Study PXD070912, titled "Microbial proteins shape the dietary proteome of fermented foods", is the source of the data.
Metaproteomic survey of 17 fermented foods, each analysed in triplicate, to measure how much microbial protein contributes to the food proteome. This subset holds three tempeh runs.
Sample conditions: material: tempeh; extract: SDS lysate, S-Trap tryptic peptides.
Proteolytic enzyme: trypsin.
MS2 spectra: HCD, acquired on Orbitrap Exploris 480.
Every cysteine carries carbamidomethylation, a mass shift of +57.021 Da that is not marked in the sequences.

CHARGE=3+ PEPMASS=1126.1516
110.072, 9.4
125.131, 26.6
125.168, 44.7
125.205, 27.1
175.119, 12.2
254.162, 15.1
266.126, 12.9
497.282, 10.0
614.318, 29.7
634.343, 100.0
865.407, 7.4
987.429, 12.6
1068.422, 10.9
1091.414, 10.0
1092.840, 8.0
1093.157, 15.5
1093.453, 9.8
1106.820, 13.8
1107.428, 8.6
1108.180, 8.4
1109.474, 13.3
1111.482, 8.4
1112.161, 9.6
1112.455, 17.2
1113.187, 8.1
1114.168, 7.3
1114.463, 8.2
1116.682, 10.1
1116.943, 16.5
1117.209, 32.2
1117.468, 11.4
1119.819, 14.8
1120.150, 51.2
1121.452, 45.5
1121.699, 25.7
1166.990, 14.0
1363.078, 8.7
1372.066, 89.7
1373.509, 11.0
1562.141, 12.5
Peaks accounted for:
m/z 634.343: y5
m/z 1372.066: b23²⁺
m/z 1120.150: prec-H2O³⁺
m/z 614.318: y10²⁺
m/z 254.162: b2
m/z 1166.990: y19²⁺
m/z 1109.474: y18²⁺
m/z 987.429: y16²⁺
m/z 1562.141: y26²⁺
m/z 175.119: y1
m/z 497.282: y4
m/z 110.072: imm. H
m/z 1363.078: b23-H2O²⁺
m/z 865.407: y14²⁺
What it could be:
#1 RPSHGKHEDDEDEDEEEDQPRPDHPPQR	90%
Mods: none
Precursor error: -1.3 ppm
Share of listed intensity explained: 48%
Backbone bonds with an ion: 9 of 27
Precursor neutral mass: 3375.433 Da
Residues whose order the peaks leave open: R1-P2, S3-D9, E11-D12, E13-D14, E15-D18, Q19-D23, P25-Q27